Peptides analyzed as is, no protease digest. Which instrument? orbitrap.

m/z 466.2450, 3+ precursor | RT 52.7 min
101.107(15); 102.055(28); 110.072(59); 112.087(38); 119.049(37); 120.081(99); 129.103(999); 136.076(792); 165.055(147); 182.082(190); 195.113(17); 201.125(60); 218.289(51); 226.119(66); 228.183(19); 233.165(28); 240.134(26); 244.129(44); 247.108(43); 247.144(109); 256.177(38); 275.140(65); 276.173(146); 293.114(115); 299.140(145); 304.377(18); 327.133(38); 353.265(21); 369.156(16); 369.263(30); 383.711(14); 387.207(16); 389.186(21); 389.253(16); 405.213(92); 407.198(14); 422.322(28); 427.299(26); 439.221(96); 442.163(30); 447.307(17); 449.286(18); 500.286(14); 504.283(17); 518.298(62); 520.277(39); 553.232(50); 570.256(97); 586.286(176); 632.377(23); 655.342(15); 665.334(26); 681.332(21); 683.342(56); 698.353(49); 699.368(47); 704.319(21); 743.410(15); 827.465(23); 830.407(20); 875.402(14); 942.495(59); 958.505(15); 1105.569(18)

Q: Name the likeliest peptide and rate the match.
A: KYYDKLFKEY
Conf.: 99%
Lower-ranked matches: n/a

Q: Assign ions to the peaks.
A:
182.082 y1 +Y
439.221 y3 +KE
586.286 y4 +F
699.368 y5 +L
827.465 y6 +K
942.495 y7 +D
1105.569 y8 +Y
570.256 b4
698.353 b5 +K
958.505 b7 +LF
293.114 y2-H2O
275.140 b2-NH3
553.232 b4-NH3
681.332 b5-NH3
101.107 a1
244.129 int(DK)
276.173 int(FK)
299.140 int(YY-CO)
327.133 int(YY)
387.207 int(FKE-H2O)
389.253 int(KLF)
405.213 int(FKE)
442.163 int(YYD)
504.283 int(DKLF)
518.298 int(LFKE)
520.277 int(YDKL)
102.055 imm E
120.081 imm F
136.076 imm Y